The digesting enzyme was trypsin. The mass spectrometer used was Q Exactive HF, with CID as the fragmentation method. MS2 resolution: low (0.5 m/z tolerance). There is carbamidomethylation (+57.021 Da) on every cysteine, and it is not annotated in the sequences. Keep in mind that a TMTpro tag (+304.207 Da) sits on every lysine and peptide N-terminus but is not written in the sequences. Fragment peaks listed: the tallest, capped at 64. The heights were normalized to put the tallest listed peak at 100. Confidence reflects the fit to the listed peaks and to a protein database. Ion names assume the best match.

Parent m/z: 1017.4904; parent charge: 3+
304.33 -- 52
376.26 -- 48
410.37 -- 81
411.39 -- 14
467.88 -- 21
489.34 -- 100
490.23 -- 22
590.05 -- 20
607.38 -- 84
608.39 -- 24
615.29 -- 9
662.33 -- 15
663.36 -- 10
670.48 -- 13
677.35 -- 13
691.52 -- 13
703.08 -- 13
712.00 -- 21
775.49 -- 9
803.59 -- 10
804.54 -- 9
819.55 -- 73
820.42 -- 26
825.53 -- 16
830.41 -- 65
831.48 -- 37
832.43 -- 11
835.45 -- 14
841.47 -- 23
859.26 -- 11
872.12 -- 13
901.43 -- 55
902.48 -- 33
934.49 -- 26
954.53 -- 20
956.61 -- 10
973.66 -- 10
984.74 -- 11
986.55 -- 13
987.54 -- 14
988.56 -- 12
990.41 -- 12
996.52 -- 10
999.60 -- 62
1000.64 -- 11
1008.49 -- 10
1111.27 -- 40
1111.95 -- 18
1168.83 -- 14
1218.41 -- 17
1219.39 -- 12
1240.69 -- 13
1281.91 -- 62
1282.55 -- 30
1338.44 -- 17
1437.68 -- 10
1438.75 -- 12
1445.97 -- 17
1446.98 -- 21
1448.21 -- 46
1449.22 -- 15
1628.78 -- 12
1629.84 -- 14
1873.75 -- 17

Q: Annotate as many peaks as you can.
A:
y2	607.38
y2(2+)	304.33
y4	819.55
y4(2+)	410.37
y5	934.49
y5(2+)	467.88
y7(2+)	590.05
y9(2+)	712.00
y12(2+)	841.47
y17(2+)	1111.27
y18(2+)	1168.83
y20(2+)	1281.91
y21(2+)	1338.44
b1	376.26
b2	489.34
b5	830.41
b6	901.43
b9	1240.69
b13	1628.78
b7-H2O	996.52
a7	986.55
b21(2+) or b11-H2O	1438.75
b2+i	490.23
y2+i	608.39
y4+i	820.42
b5+i	831.48
b6+i	902.48
b13+i	1629.84

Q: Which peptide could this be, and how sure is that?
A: {"AIPEDAIPEESGDEDEDDPDKR": 0.99}

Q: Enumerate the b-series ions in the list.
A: b1, b2, b5, b6, b9 and b13.

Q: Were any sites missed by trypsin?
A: 1, on the C-terminal side of K21.

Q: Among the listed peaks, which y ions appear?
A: y2, y4, y5, y7, y9, y12, y17, y18, y20 and y21.

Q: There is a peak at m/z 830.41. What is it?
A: The ion at m/z 830.41 is b5, corresponding to the first 5 residues (AIPED), charge 1+.